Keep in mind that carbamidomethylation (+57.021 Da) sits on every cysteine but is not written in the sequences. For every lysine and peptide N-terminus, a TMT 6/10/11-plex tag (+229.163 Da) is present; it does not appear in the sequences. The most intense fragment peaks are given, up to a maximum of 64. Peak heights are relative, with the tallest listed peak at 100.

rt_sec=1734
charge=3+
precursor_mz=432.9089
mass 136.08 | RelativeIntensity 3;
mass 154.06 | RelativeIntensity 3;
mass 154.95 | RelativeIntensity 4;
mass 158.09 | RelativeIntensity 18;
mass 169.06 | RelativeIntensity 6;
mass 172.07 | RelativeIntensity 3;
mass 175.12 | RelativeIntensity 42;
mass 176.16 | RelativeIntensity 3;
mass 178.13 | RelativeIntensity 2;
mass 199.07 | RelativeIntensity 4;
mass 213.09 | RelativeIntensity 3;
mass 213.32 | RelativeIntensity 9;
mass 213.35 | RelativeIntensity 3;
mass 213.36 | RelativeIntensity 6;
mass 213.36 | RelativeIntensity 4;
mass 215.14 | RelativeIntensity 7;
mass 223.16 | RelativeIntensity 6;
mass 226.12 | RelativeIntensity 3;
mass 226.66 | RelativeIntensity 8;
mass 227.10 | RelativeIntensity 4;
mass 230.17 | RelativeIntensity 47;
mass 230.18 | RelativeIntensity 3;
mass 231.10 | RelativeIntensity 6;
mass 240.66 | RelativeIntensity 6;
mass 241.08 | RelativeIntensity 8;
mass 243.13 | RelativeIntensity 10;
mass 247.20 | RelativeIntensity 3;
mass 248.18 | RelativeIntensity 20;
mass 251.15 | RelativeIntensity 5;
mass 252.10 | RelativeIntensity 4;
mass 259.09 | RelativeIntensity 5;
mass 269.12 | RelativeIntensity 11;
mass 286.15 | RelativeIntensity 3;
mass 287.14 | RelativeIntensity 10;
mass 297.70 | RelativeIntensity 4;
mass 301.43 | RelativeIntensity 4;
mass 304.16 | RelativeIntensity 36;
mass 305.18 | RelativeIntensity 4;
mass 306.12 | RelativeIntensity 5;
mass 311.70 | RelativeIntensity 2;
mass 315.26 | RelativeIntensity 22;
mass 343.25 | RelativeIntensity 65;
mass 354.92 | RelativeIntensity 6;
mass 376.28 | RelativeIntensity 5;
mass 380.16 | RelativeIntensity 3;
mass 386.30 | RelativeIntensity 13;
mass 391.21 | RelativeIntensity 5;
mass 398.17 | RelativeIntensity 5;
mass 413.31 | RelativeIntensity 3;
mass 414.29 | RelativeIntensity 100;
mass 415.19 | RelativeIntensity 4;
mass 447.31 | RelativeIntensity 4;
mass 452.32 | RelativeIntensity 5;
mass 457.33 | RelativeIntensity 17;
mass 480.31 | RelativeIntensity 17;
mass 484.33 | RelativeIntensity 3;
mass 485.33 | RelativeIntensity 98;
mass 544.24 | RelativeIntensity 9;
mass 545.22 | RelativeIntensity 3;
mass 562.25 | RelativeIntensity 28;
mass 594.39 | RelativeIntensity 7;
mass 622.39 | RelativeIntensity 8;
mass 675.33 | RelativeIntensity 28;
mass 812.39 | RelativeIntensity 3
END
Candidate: LAAHLEEER
Chance of being right: 99%
Alternative assignments: none
Modified residues: only the fixed ones
Calculated monoisotopic mass: 1295.7037 Da
Share of listed intensity explained: 76%
Bonds covered: 7 of 8
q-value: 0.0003
Protein match: Cortactin-binding protein 2 (Cttnbp2, B9EJA2)
Protein positions: 155-163
Organism: Mus musculus
Stretches of unproven order: none
Explained peaks: 158.09 [y1-NH3+] | 175.12 [y1+] | 215.14 [internal LE-CO] | 223.16 [internal HL-CO] | 230.17 [tag ion] | 231.10 [internal EE-CO] | 241.08 [internal EE-H2O] | 243.13 [internal LE] | 251.15 [internal HL] | 259.09 [internal EE] | 286.15 [y2-H2O+] | 287.14 [y2-NH3+] | 304.16 [y2+] | 311.70 [b4++] | 315.26 [a1+] | 343.25 [b1+] | 386.30 [a2+] | 414.29 [b2+] | 415.19 [y3-H2O+] | 457.33 [a3+] | 485.33 [b3+] | 544.24 [y4-H2O+] | 545.22 [y4-NH3+] | 562.25 [y4+] | 594.39 [a4+] | 622.39 [b4+] | 675.33 [y5+] | 812.39 [y6+]

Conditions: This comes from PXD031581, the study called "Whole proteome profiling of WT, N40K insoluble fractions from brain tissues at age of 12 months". Organism(s): Mus musculus. Enzyme: trypsin. Instrument = Q Exactive HF; fragmentation = HCD.